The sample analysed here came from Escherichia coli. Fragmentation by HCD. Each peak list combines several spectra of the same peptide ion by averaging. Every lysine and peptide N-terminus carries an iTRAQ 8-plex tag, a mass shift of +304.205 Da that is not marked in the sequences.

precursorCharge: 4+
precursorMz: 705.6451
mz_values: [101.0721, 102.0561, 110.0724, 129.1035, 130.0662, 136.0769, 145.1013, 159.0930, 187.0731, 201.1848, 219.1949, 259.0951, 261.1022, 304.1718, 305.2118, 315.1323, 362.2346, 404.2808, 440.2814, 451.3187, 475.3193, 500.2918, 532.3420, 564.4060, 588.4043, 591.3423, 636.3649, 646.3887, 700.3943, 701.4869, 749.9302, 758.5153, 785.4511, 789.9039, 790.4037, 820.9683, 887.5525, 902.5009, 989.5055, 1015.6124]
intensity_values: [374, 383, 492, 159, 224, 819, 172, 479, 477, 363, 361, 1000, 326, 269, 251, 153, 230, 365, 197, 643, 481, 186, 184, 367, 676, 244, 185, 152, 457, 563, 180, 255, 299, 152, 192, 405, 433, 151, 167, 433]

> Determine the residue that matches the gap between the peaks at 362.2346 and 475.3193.
Observed difference: 113.0847. Matching residue: leucine or isoleucine (L/I). Residue mass: 113.0841.

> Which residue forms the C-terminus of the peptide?
K, lysine.

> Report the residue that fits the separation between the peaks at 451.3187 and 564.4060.
The gap equals 113.0873 and corresponds to leucine or isoleucine (L/I), which has a residue mass of 113.0841.

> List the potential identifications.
{"GILLGEQLLADGTTMDWHLK": 0.99}

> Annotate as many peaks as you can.
101.0721 → immonium Q
102.0561 → immonium E
110.0724 → immonium H
159.0930 → immonium W
305.2118 → cleaved tag
315.1323 → int. GEQ
362.2346 → b1
451.3187 → y1
475.3193 → b2
564.4060 → y2
588.4043 → b3
701.4869 → b4
758.5153 → b5
789.9039 → y11^2
790.4037 → y11^2+i
887.5525 → b6
1015.6124 → b7

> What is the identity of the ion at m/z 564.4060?
The peak at m/z 564.4060 is assigned to y2, which represents the last 2 residues (LK), charge 1+.

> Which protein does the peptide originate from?
Protein nucleotidyltransferase SelO (selO, P77649), residues 88 to 107.

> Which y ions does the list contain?
y1, y2 and y11.

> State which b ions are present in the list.
b1, b2, b3, b4, b5, b6 and b7.